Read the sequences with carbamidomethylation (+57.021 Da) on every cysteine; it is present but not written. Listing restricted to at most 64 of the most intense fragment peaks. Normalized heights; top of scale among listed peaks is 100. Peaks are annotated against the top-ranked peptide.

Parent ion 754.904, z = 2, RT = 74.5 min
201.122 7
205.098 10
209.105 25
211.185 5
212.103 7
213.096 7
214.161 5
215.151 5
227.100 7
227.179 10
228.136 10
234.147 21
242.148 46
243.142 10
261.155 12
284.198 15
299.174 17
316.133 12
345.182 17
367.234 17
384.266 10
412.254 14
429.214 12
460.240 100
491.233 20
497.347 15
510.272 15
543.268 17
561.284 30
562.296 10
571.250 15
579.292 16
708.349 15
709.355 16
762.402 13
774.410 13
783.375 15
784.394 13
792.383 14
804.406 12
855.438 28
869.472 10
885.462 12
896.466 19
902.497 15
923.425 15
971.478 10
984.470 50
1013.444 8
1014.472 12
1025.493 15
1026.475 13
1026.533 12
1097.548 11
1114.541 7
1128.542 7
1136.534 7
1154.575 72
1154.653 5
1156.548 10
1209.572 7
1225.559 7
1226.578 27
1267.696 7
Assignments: 234.147 [y2] | 460.240 [y4] | 561.284 [y5] | 708.349 [y6] | 855.438 [y7] | 984.470 [y8] | 1097.548 [y9] | 1154.575 [y10] | 242.148 [b3] | 412.254 [b5] | 345.182 [y3-H2O] | 543.268 [y5-H2O] | 284.198 [GLL internal]
ID: AGLLGLEFFTPESK [confident, 99%]
Modified residues: none; Molecular formula: C71H109N15O21; Calculated mass: 1507.7922 Da; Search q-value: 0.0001; Observed mass: 1507.793 Da; Order not shown by the fragments: A1-L3, P11-E12, S13-K14

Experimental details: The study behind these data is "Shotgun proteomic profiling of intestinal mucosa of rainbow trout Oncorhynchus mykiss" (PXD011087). Species sampled: Oncorhynchus mykiss. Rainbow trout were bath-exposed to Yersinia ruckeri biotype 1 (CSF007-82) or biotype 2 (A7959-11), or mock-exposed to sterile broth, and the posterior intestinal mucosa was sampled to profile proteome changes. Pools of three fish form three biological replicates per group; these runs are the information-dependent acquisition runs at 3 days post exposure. Recorded for this sample: material: posterior intestinal mucosa; treatment: mock exposure (sterile tryptic soya broth); time: 3 days post exposure; extract: FASP tryptic digest. The sample was digested using trypsin. Analysis was carried out on TripleTOF 5600.